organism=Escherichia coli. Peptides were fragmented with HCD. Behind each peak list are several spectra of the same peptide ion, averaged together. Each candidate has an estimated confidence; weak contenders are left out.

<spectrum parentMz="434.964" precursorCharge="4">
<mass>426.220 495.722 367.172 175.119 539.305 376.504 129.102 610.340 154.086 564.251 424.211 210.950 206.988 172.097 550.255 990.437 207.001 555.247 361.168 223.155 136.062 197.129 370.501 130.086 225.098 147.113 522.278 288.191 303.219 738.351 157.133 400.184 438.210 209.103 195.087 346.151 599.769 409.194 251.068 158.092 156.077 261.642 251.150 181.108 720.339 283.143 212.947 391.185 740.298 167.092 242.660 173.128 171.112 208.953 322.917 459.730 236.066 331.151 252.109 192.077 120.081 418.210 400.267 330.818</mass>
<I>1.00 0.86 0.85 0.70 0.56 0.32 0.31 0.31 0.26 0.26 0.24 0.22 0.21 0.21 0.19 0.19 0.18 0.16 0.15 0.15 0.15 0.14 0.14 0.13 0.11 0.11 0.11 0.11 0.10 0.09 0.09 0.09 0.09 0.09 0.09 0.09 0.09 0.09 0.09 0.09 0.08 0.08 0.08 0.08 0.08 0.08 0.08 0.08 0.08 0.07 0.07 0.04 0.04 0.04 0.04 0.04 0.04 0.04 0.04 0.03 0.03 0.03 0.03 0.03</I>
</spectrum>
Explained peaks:
- 158.092: y1-NH3
- 167.092: int GH-CO
- 171.112: int IG
- 175.119: y1
- 181.108: int HA-CO
- 195.087: int GH
- 209.103: int HA
- 223.155: a2
- 225.098: int SH
- 251.150: b2
- 252.109: int GGH
- 261.642: b4++
- 330.818: b8+++
- 331.151: b8+++ isotope
- 361.168: b6-NH3++
- 376.504: b9+++
- 400.184: b10+++
- 409.194: y4-NH3
- 426.220: y4
- 438.210: b7++
- 495.722: b8++
- 522.278: b4
- 539.305: y5
- 555.247: b9-H2O++
- 564.251: b9++
- 599.769: b10++
- 610.340: y6
- 720.339: b6-H2O
- 738.351: b6
- 990.437: b8
Possible identities:
1. HIRDESHDHAIGGHR - 0.99
Calculated mass: 1735.8251 Da
Backbone bonds with an ion: 9 of 14
Protein: UvrABC system protein C (uvrC, P0A8G0)
Species: Escherichia coli